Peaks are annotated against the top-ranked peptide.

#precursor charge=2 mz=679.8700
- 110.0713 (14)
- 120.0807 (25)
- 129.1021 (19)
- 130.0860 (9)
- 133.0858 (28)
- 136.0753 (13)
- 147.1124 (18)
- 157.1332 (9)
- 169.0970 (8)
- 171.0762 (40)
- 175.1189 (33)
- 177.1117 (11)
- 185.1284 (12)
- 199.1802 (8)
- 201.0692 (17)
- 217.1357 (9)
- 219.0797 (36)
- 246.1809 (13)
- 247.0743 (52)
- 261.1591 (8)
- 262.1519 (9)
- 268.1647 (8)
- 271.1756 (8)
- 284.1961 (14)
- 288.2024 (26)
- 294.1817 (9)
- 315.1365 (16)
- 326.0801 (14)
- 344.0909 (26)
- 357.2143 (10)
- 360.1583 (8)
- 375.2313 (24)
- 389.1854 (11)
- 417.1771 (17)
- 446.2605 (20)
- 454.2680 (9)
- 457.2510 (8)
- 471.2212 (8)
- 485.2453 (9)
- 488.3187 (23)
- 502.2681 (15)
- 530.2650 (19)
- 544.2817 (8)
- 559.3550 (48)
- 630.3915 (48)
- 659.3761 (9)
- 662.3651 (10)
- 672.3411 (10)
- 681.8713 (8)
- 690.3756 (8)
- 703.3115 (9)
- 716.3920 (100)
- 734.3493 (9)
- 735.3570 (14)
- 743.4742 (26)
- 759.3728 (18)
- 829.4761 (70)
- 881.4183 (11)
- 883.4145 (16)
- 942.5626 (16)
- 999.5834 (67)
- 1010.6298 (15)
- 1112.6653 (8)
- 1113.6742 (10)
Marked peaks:
* 716.3920 = y7
* 829.4761 = y8
* 999.5834 = y10
* 247.0743 = b2
* 219.0797 = a2
* 446.2605 = y4
* 530.2650 = b5
* 129.1021 = y1-H2O
* 147.1124 = y1
* 417.1771 = b4
* 942.5626 = y9
* 502.2681 = a5
* 284.1961 = LGL internal
* 246.1809 = y2
* 389.1854 = a4
* 357.2143 = y3-H2O
* 1113.6742 = y11 M+1
* 130.0860 = y1-NH3
* 659.3761 = y6
* 360.1583 = b3
* 1112.6653 = y11
Potential peptides:
#1 N[+0.9840]MLGLLGNVAEVK (confidence 99%)
Mass error: -1.5 ppm
Bonds covered: 9 of 12
Protein match: Protein zer-1 homolog (ZER1, Q7Z7L7)
Taxon: Homo sapiens
Order taken from the database: N1-M2, N8-V9, A10-E11

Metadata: Biological source: Homo sapiens. For digestion, trypsin was used. Method used for fragmentation: HCD.